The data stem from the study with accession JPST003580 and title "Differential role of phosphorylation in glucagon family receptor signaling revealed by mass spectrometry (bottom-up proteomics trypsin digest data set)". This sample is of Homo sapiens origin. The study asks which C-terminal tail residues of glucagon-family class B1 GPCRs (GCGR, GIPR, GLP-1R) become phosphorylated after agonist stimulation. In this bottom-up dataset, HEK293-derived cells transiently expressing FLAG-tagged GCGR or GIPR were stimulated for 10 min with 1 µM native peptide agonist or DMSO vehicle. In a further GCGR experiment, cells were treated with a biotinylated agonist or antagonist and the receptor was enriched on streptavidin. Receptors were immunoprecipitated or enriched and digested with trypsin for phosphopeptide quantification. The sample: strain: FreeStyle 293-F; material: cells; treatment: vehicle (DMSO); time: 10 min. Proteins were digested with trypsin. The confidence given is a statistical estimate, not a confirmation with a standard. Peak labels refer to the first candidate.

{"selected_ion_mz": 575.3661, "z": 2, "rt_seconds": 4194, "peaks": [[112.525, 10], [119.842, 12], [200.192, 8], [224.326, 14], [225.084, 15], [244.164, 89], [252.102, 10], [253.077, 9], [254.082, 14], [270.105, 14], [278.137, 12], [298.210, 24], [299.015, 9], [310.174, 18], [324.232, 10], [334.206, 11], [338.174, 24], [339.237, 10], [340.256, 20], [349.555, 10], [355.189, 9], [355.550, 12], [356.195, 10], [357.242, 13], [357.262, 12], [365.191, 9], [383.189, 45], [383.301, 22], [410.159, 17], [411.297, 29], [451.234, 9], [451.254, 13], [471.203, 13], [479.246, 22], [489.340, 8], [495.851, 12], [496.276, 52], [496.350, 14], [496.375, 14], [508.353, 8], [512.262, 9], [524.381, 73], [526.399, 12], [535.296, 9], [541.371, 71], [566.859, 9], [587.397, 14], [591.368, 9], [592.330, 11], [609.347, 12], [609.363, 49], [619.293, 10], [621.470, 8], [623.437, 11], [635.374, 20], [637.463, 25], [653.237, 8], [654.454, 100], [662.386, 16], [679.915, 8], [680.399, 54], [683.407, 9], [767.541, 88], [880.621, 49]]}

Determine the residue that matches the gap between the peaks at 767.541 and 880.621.
Difference 113.080, in line with leucine or isoleucine (L/I) (residue mass 113.084).

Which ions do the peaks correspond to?
* 244.164 = y2
* 541.371 = y5
* 654.454 = y6
* 767.541 = y7
* 880.621 = y8
* 489.340 = y9^2
* 270.105 = b2
* 383.189 = b3
* 496.276 = b4
* 609.363 = b5
* 680.399 = b6
* 339.237 = y3-H2O
* 252.102 = b2-H2O
* 662.386 = b6-H2O
* 566.859 = parent-NH3^2
* 298.210 = internal LLA
* 340.256 = internal LLL
* 411.297 = internal LLLA

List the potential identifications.
* [Carbamidomethyl]-DPLLLAIIPK | highly likely, 85%

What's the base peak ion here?
m/z 654.454, ion y6, the last 6 residues (LAIIPK), charge 1+.

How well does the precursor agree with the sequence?
Against the calculated m/z of 575.3657, the error is +0.7 ppm.